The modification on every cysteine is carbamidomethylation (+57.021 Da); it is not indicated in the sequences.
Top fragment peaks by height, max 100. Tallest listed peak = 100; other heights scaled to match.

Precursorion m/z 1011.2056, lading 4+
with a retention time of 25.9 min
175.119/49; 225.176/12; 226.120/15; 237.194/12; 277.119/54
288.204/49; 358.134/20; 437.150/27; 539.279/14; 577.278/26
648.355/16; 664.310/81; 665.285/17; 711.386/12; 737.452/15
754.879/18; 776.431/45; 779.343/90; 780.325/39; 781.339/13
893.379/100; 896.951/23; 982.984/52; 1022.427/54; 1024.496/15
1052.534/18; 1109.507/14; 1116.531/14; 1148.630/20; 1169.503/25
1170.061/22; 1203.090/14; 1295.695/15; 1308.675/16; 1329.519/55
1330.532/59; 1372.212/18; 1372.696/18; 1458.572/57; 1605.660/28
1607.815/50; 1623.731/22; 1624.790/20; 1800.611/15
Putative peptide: LSLQNTAEIQHCLVNAGDVGCGVFECFENN[+0.9840]SCEIR
P(correct): 85%
Theoretical neutral mass: 4040.7761 Da; Explained intensity: 70%; Bond coverage: 15 of 34; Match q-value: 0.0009; Source protein: Stanniocalcin-2 (STC2, O76061); Protein positions: 45-79; Precursor neutral mass: 4040.793 Da; Residues whose order the peaks leave open: L1-L13, N15-A16, G17-D18, V19-V23, C32-E33
Labelled peaks: y1 (175.12), y2 (288.20), y4 (577.28), y5 (664.31), y6 (779.34), y7 (893.38), y8 (1022.43), y9 (1169.50), y10 (1329.52), y11 (1458.57), y12 (1605.66), b13²⁺ (754.88), b14 (1607.82), b16²⁺ (896.95), b18²⁺ (982.98), b5-NH3 (539.28), b29-NH3²⁺ (1623.73), FE internal (277.12), NAGD internal (358.13), FEC internal (437.15), y10 iso1 (1330.53)

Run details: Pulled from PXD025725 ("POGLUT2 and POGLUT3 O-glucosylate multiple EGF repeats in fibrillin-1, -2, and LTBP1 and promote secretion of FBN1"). Sample source (organism): Homo sapiens. The sample: strain: HEK293T; material: recombinant protein purified from conditioned medium; genotype: POGLUT2 and POGLUT3 double knockout; protein: FBN2 C-terminal fragment. Protease for the digest: trypsin. The mass spectrometer used was Q Exactive, with HCD as the fragmentation method.